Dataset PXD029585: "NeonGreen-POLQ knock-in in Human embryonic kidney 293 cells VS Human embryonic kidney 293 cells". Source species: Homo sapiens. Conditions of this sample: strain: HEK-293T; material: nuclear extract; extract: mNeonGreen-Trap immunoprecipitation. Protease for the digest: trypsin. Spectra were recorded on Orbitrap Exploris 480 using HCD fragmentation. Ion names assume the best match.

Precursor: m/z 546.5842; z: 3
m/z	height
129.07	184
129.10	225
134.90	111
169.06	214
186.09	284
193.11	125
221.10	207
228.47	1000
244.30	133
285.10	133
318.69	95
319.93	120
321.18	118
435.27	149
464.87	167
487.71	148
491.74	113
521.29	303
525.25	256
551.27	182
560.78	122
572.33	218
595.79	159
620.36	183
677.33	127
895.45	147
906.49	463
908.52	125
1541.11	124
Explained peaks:
| m/z | ion |
|---|---|
| 435.27 | y3 +LFR |
| 572.33 | y4 +H |
| 895.45 | y7 +GEH |
| 491.74 | y8++ +S |
| 595.79 | y10++ +AH |
| 677.33 | y11++ +Y |
| 285.10 | b2 +HM[Oxidation] |
| 551.27 | y9-H2O++ |
| 221.10 | b2-CH4SO |
| 525.25 | parent-CH4SO+++ |
Best candidate: HM[Oxidation]YAHSGEHHLFR
Chance of being right: 0.99
Calculated mass: 1636.7317 Da
Share of listed intensity explained: 28%
Backbone bonds with an ion: 6 of 12
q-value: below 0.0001
Protein match: Zinc finger protein 319 (ZNF319, Q9P2F9)
Location: 276-288
Protein's organism: Homo sapiens